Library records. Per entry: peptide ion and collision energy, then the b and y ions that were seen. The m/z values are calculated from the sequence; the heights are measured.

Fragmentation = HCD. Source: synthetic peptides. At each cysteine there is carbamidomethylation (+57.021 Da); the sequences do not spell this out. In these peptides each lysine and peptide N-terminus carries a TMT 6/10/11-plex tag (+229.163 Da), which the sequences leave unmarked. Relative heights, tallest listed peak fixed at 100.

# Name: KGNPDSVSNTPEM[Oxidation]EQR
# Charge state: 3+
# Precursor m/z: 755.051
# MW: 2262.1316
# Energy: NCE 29
175.12:3[y1] 303.18:19[y2] 379.75:21[b3^2] 403.18:9[y6^2] 485.79:100[b5^2]
529.31:17[b6^2] 578.84:45[b7^2] 579.26:6[y4] 622.36:29[b8^2] 679.38:28[b9^2]
729.90:77[b10^2] 753.33:4[y13^2] 758.49:6[b3] 805.35:38[y6] 842.95:17[b12^2]
906.40:11[y7] 916.47:3[b13^2] 980.99:19[b14^2] 1020.44:9[y8] 1045.02:9[b15^2]
1107.47:22[y9] 1206.54:3[y10] 1293.57:31[y11]

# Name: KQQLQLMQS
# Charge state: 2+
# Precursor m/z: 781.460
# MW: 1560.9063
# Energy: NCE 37
106.05:1[y1] 234.11:4[y2] 365.15:1[y3] 478.82:29[b4^2] 542.85:100[b5^2]
587.43:9[b1] 599.39:34[b6^2] 664.91:8[b7^2] 715.49:5[b2] 728.94:3[b8^2]
843.55:8[b3] 956.63:6[b4] 1084.69:8[b5] 1197.77:3[b6]

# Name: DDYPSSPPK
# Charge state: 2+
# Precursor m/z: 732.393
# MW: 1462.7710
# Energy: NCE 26
345.20:15[b1] 376.28:5[y1] 460.22:100[b2] 473.33:5[y2] 570.38:53[y3]
623.29:71[b3] 657.41:14[y4] 744.45:5[y5] 807.37:5[b5] 841.50:65[y6]
894.40:44[b6] 1004.56:63[y7] 1119.59:9[y8]

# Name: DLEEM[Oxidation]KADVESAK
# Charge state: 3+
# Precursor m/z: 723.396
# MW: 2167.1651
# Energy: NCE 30
345.20:25[b1] 376.28:12[y1] 534.34:25[y3] 587.32:12[b3] 646.35:12[b7^2]
663.39:25[y4] 703.87:100[b8^2] 716.37:12[b4] 726.91:12[y9^2] 753.40:12[b9^2]
762.46:88[y5] 817.92:25[b10^2] 877.48:12[y6] 912.49:12[y12^2]

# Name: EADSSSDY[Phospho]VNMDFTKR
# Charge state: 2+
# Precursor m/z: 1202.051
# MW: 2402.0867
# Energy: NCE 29
175.12:17[y1] 359.21:18[b1] 430.25:9[b2] 532.38:5[y2] 545.28:100[b3]
632.31:7[b4] 719.34:10[b5] 780.49:66[y4] 806.37:5[b6] 895.52:8[y5]
921.40:45[b7] 929.92:17[y13^2] 1022.95:7[y15^2] 1114.99:9[b15^2] 1482.70:11[y9]
1623.61:7[b12]

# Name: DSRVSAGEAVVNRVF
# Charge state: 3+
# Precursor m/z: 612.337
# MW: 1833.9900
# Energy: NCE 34
166.09:18[y1] 265.15:6[y2] 294.67:32[b3^2] 317.69:1[y5^2] 344.20:5[b4^2]
345.20:70[b1] 387.72:11[b5^2] 421.26:5[y3] 423.24:5[b6^2] 432.23:4[b2]
451.75:9[b7^2] 516.27:52[b8^2] 535.30:20[y4] 551.79:64[b9^2] 588.33:3[b3]
601.32:100[b10^2] 634.37:35[y5] 650.86:38[b11^2] 702.39:2[y13^2] 707.88:16[b12^2]
733.44:19[y6] 745.91:70[y14^2] 804.47:24[y7] 902.49:1[b7] 933.52:5[y8]
990.54:13[y9] 1031.53:1[b8] 1061.57:5[y10] 1102.57:3[b9] 1148.61:7[y11]
1201.64:3[b10] 1247.67:4[y12]

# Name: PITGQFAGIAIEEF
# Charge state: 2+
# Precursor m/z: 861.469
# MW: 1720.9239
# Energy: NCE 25
166.09:33[y1] 295.13:17[y2] 424.17:17[y3] 440.31:10[b2] 537.26:12[y4]
608.29:13[y5] 726.43:19[b5] 873.50:23[b6] 944.54:40[b7] 1001.56:100[b8]
1114.65:96[b9] 1185.68:83[b10] 1298.77:60[b11] 1427.81:15[b12]

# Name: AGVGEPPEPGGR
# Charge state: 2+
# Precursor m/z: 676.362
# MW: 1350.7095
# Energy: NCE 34
175.12:9[y1] 232.14:1[y2] 301.21:18[b1] 358.23:12[b2] 386.21:100[y4]
457.30:17[b3] 514.32:8[b4] 612.31:2[y6] 643.36:58[b5] 709.36:41[y7]
740.41:3[b6] 895.43:4[y9] 966.51:13[b8] 1051.52:3[y11]

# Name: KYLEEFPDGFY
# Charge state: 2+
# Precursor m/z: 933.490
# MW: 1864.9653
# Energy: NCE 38
182.08:8[y1] 329.15:6[y2] 561.33:100[b5^2] 587.43:23[b1] 598.25:10[y5]
634.87:37[b6^2] 683.39:3[b7^2] 740.91:27[b8^2] 745.32:2[y6] 750.49:12[b2]
769.42:9[b9^2] 842.95:2[b10^2] 863.58:10[b3] 992.62:19[b4] 1121.66:28[b5]
1268.73:10[b6] 1480.81:1[b8]